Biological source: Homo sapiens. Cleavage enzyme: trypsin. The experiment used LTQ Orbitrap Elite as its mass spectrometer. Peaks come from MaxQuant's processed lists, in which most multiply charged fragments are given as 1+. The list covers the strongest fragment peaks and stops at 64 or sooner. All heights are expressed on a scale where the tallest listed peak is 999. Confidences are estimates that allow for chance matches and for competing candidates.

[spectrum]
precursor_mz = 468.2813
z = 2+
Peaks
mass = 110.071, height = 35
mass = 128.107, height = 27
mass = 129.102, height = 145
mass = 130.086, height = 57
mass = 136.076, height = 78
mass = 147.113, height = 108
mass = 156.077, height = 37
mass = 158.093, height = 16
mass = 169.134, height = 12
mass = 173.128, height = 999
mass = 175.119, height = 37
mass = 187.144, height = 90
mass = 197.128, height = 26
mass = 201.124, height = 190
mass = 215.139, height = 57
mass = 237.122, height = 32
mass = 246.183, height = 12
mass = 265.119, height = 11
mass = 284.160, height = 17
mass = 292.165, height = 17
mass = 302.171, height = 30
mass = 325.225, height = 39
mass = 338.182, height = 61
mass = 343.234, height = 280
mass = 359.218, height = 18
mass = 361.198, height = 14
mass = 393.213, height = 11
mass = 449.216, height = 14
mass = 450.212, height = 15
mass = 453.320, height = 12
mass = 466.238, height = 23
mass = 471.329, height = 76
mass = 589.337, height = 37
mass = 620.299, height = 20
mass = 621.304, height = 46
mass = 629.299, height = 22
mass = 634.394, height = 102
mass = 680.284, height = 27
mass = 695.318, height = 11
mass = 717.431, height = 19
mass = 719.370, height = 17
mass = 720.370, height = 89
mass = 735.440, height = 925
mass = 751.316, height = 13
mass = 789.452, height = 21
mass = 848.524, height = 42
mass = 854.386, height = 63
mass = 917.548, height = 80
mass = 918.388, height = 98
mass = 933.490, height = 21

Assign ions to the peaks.
  147.113 y1 +K
  246.183 y2 +V
  343.234 y3 +P
  471.329 y4 +K
  634.394 y5 +Y
  735.440 y6 +T
  848.524 y7 +I
  201.124 b2 +SI
  302.171 b3 +T
  789.452 b7
  129.102 y1-H2O
  130.086 y1-NH3
  325.225 y3-H2O
  453.320 y4-H2O
  717.431 y6-H2O
  359.218 y6-H2O++
  284.160 b3-H2O
  173.128 a2
  169.134 int(PV-CO)
  187.144 int(IT-CO)
  197.128 int(PV)
  215.139 int(IT)
  237.122 int(TY-CO)
  265.119 int(TY)
  292.165 int(YK)
  393.213 int(TYK)
  136.076 Y immonium

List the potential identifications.
SITYKPVK
Chance of being right: 99%
Close rivals: nothing close

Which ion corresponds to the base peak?
It is a2 at m/z 173.128: the first 2 residues (SI), charge 1+, minus CO.

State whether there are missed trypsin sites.
No, none.

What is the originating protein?
Small ribosomal subunit protein uS19 (RPS15, P62841), residues 120 to 127.